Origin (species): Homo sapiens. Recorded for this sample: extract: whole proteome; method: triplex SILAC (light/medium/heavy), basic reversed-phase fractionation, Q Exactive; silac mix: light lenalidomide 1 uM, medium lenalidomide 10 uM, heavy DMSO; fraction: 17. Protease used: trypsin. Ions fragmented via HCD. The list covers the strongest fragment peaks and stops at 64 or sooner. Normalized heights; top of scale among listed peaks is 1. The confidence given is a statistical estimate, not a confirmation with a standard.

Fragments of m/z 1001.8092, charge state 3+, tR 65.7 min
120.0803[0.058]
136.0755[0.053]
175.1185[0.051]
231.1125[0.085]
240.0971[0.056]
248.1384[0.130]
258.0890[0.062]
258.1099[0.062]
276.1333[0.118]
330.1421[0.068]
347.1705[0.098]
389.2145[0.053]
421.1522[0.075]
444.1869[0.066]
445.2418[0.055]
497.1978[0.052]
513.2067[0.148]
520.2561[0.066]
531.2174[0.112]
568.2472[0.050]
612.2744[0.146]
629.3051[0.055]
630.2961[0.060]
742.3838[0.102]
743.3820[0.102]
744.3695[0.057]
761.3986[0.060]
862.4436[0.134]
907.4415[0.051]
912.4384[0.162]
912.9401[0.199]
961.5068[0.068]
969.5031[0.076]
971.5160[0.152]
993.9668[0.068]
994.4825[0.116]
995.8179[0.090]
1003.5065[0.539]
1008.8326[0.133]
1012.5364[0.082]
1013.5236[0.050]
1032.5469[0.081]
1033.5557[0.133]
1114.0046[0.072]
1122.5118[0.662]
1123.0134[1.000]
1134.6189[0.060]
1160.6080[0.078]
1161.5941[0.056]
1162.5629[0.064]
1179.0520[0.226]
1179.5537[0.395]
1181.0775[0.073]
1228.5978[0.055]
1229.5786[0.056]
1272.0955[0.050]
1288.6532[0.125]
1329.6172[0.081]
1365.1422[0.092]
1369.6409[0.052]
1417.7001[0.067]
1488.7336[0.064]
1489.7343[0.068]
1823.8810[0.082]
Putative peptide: QFANSVLPC[Carbamidomethyl]YPGSNVENNPWQRPSNK (probable, 90%)
Calculated monoisotopic mass: 3002.4093 Da | Precursor mass error: -1.2 ppm | Intensity explained: 56% | From protein: E3 ubiquitin-protein ligase UBR3 (UBR3, Q6ZT12) | Residues: 1365-1390 | Neutral mass: 3002.406 Da
What each peak is: 120.0803 -> immonium F | 136.0755 -> immonium Y | 248.1384 -> a2 | 276.1333 -> b2 | 330.1421 -> b3-NH3 | 347.1705 -> b3 | 421.1522 -> internal PC[Carbamidomethyl]Y | 444.1869 -> b4-NH3 | 445.2418 -> y4 | 531.2174 -> b5-NH3 | 629.3051 -> b6-H2O | 630.2961 -> b6-NH3 | 742.3838 -> b7-H2O | 743.3820 -> b7-NH3 | 912.4384 -> y16²⁺ | 912.9401 -> y16²⁺+i | 993.9668 -> y17²⁺ | 995.8179 -> p-H2O³⁺ | 1012.5364 -> y8 | 1114.0046 -> y19-NH3²⁺ | 1122.5118 -> y19²⁺ | 1123.0134 -> y19²⁺+i | 1179.0520 -> y20²⁺ | 1179.5537 -> y20²⁺+i | 1228.5978 -> y21²⁺ | 1272.0955 -> y22²⁺ | 1369.6409 -> y11 | 1823.8810 -> y16